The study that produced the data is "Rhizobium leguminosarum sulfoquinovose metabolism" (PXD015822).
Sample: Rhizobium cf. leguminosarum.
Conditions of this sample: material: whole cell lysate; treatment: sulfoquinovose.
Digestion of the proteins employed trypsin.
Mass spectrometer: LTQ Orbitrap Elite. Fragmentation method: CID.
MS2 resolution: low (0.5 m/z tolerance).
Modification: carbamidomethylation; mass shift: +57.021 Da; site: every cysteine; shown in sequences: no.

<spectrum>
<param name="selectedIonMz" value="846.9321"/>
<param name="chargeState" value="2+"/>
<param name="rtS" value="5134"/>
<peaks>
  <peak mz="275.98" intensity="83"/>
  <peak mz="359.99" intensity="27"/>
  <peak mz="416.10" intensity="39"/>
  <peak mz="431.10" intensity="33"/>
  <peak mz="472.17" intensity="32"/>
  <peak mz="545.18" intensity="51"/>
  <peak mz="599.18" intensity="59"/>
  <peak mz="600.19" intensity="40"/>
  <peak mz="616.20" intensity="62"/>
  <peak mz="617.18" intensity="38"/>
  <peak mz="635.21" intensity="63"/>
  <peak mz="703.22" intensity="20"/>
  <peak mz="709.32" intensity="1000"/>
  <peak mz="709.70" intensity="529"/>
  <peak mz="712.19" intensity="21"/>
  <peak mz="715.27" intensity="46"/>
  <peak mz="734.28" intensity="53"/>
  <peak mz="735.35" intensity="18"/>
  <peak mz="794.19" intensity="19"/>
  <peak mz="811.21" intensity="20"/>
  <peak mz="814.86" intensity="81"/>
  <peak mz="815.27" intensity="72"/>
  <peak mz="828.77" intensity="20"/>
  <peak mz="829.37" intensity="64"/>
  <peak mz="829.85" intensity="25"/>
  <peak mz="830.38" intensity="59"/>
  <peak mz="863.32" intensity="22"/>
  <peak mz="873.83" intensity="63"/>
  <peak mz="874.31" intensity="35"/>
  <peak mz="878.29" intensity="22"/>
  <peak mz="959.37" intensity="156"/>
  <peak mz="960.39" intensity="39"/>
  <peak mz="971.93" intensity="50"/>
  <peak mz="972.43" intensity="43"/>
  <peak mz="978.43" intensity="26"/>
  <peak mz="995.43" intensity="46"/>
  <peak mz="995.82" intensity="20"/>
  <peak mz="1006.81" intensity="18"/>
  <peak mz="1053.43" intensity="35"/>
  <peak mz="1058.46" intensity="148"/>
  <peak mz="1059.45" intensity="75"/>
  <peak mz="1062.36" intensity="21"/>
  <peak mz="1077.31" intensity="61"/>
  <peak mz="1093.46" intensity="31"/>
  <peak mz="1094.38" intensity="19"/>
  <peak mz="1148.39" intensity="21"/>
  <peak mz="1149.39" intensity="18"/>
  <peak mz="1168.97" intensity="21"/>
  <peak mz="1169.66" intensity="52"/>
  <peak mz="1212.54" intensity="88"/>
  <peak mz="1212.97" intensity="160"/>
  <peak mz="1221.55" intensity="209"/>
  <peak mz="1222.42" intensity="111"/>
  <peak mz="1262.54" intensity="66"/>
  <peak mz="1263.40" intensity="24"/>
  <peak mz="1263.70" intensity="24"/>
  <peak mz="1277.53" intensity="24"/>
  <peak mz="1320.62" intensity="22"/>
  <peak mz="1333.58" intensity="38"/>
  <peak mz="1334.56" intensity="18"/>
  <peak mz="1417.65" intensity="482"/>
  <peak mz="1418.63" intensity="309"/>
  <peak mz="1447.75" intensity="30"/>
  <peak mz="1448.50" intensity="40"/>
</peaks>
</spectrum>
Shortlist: {"FQPVYVEDVAEAVAR": "secure, 99%"}
PTMs: none
Elemental formula: C77H117N19O24
Monoisotopic mass: 1691.8519 Da
Mass error: -1.3 ppm
Bond coverage: 11 of 14
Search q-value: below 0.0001
Residues whose order the peaks leave open: F1-Q2, A12-V13, A14-R15
Assignments:
b2	275.98
y4	416.10
b4	472.17
y5	545.18
y6-NH3	599.18
y6	616.20
b5	635.21
y13^2	709.32
y7	715.27
b6	734.28
b6+i	735.35
b7	863.32
y9	959.37
b8	978.43
y10	1058.46
b9	1077.31
b10	1148.39
b10+i	1149.39
y11	1221.55
y11+i	1222.42
b11	1277.53
y12	1320.62
y13	1417.65
y13+i	1418.63
b13	1447.75